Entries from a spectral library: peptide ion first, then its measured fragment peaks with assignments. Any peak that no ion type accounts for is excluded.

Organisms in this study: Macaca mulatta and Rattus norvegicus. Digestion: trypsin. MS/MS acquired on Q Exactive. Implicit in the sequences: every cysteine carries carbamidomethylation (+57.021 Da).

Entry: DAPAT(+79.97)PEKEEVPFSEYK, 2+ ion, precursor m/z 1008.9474
141.10 11 int. AP-CO
147.11 19 y(1)
159.07 3 a(2)
169.10 11 int. AP
187.07 3 b(2)
199.11 4 int. PE-CO
217.08 6 int. SE
217.13 3 int. PF-CO
227.10 6 int. PE
240.13 5 int. APA
245.13 5 int. PF
256.13 3 a(3)
266.11 4 b(3)-H2O
284.12 14 b(3)
292.16 4 y(2)-H2O
310.17 46 y(2)
332.16 3 int. PFS
350.11 11 int. PAT(+79.97)
355.16 4 b(4)
355.20 5 int. PEK
421.21 5 y(3)-H2O
438.19 15 b(5)-H3PO4
439.21 12 y(3)
461.20 13 int. PFSE
526.25 18 y(4)
624.26 3 b(11)^2
672.79 3 b(12)^2
673.32 4 y(5)
704.29 4 int. PAT(+79.97)PEK
712.35 18 int. PEKEEV
741.35 18 y(12)^2
752.35 13 y(6)-H2O
770.37 100 y(6)
782.88 35 y(13)-H3PO4^2
805.36 3 b(15)-H3PO4^2
866.92 33 y(15)-H3PO4^2
869.43 12 y(7)
902.43 15 y(16)-H3PO4^2
915.91 13 y(15)^2
916.42 20 y(15)^2 isotope
959.95 48 prec-H3PO4^2
998.47 13 y(8)
1000.44 5 prec-NH3^2
1109.51 4 y(9)-H2O
1127.52 22 y(9)
1148.45 4 b(10)
1149.54 20 b(11)-H3PO4
1247.51 25 b(11)
1255.61 18 y(10)
1463.70 10 y(12)-H2O
1481.70 44 y(12)
1564.75 9 y(13)-H3PO4
1635.78 5 y(14)-H3PO4
Confidence: confident, 99%